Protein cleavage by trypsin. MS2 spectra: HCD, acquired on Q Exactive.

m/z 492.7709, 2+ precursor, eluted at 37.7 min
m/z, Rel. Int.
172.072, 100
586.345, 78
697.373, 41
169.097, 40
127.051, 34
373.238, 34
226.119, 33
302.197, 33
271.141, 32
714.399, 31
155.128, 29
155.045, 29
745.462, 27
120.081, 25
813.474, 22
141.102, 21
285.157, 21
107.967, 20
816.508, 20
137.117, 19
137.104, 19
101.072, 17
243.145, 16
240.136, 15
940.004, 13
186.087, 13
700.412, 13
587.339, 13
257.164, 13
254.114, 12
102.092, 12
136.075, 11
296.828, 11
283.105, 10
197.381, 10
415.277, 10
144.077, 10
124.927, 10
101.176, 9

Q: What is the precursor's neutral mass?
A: (m/z − 1.00728) × 2 = 983.527 Da.

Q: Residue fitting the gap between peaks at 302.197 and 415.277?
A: The observed gap, 113.080, agrees with the residue mass of leucine or isoleucine (L/I), 113.084.

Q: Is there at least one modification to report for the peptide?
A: Yes - a heavy SILAC label on K9.

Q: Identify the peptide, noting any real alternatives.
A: GNVQGNLFK[Label:13C(6)15N(2)] (near certain)

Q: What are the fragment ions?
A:
mz,ion
155.128,y1
302.197,y2
415.277,y3
586.345,y5
714.399,y6
813.474,y7
172.072,b2
271.141,b3
137.117,y1-H2O
697.373,y6-NH3
155.045,b2-NH3
254.114,b3-NH3
144.077,a2
243.145,a3
186.087,int(QG)
285.157,int(VQG)
101.072,Imm-Q
120.081,Imm-F

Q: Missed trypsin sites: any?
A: Missed cleavages: none.

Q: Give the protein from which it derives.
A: Pleckstrin-2 (PLEK2, Q9NYT0), residues 315 to 323.